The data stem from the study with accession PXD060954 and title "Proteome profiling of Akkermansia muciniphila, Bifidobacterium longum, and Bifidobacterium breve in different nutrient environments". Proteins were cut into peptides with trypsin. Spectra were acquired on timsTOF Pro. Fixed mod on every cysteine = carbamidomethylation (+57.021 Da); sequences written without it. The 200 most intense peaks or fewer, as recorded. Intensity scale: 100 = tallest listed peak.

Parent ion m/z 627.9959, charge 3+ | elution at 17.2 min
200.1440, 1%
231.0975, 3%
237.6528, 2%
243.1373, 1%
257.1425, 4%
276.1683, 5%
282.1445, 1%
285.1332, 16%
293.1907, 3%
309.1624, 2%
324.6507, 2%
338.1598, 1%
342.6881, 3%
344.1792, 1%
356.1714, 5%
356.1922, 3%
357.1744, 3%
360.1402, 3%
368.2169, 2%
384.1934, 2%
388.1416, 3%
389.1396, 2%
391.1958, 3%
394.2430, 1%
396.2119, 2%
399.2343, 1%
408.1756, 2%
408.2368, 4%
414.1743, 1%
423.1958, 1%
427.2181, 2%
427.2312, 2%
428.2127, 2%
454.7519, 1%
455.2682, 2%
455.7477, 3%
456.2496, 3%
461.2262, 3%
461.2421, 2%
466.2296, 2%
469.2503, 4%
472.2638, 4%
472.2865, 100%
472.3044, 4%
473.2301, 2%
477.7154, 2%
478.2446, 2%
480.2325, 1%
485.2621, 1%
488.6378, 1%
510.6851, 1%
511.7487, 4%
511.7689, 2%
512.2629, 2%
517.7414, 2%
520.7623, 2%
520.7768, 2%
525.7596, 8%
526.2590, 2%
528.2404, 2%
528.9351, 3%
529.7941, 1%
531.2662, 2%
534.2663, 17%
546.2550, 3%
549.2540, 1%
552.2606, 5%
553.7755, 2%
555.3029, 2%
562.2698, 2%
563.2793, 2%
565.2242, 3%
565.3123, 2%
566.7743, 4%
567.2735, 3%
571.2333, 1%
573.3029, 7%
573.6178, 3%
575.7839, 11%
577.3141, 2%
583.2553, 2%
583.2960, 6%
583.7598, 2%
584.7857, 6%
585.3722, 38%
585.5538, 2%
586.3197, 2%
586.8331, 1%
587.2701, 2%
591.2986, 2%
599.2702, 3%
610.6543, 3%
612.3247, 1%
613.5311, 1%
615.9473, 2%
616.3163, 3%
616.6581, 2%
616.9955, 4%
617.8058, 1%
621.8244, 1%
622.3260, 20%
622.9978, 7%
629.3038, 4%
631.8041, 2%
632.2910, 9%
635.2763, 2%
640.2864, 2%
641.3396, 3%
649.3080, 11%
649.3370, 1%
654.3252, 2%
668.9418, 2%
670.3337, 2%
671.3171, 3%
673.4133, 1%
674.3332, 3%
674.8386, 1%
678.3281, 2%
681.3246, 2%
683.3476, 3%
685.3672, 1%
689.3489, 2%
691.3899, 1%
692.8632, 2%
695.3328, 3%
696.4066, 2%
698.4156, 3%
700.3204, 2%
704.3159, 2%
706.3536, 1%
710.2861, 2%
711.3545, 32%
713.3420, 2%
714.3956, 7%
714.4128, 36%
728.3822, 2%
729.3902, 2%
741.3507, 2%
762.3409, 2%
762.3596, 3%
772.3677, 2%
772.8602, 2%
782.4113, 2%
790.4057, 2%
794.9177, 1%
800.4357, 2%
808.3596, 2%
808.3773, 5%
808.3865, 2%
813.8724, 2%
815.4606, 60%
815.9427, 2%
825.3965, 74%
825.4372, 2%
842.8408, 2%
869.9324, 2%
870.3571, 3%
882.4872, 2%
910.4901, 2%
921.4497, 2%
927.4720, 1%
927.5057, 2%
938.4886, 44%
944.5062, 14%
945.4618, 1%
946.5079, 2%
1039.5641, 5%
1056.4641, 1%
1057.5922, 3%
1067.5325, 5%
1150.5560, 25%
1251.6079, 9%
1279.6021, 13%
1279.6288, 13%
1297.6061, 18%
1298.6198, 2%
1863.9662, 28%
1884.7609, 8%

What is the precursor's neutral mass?
The neutral mass is 1880.966 Da, from (m/z − 1.00728) × 3.

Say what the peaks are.
* 472.2865 = y4
* 825.3965 = b8
* 815.4606 = y7
* 938.4886 = b9
* 585.3722 = y5
* 714.4128 = y6
* 711.3545 = b7
* 1150.5560 = b11-H2O
* 622.3260 = parent-NH3^3+
* 1297.6061 = b12
* 534.2663 = b10^2+
* 285.1332 = b2
* 944.5062 = y8
* 1279.6021 = b12-H2O
* 575.7839 = b11-H2O^2+
* 649.3080 = b12^2+
* 525.7596 = b10-NH3^2+
* 584.7857 = b11^2+
* 583.2960 = b5
* 808.3773 = b8-NH3
* 356.1714 = b3
* 1067.5325 = b10
* 276.1683 = y2
* 1039.5641 = y9-H2O
* 408.2368 = y7^2+
* 469.2503 = b4
* 257.1425 = a2
* 1057.5922 = y9
* 461.2262 = b9-NH3^2+
* 231.0975 = ET internal
* 357.1744 = NLE internal
* 293.1907 = y5^2+
* 360.1402 = ETE internal
* 356.1922 = AING internal
* 641.3396 = y12-H2O^2+
* 526.2590 = b10-NH3^2+ iso1
* 428.2127 = ANLE internal
* 1298.6198 = b12 iso1
* 520.7768 = y9-NH3^2+
* 555.3029 = a5
* 586.3197 = y10^2+
* 455.2682 = y4-NH3
* 696.4066 = y6-H2O
* 910.4901 = a9
* 577.3141 = y10-H2O^2+
* 921.4497 = b9-NH3
* 927.4720 = y8-NH3
* 399.2343 = y7-H2O^2+
* 794.9177 = b15-H2O^2+
* 338.1598 = b3-H2O
* 344.1792 = LET internal

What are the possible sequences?
FHAINGANLETEIPVTR, probability 99%

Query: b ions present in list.
b2, b3, b4, b5, b7, b8, b9, b10, b11 and b12.

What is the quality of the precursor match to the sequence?
The computed m/z is 627.9988; the error is therefore -4.6 ppm.

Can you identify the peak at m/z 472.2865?
m/z 472.2865: y4, the last 4 residues (PVTR), charge 1+.

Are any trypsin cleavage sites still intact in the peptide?
No site was missed.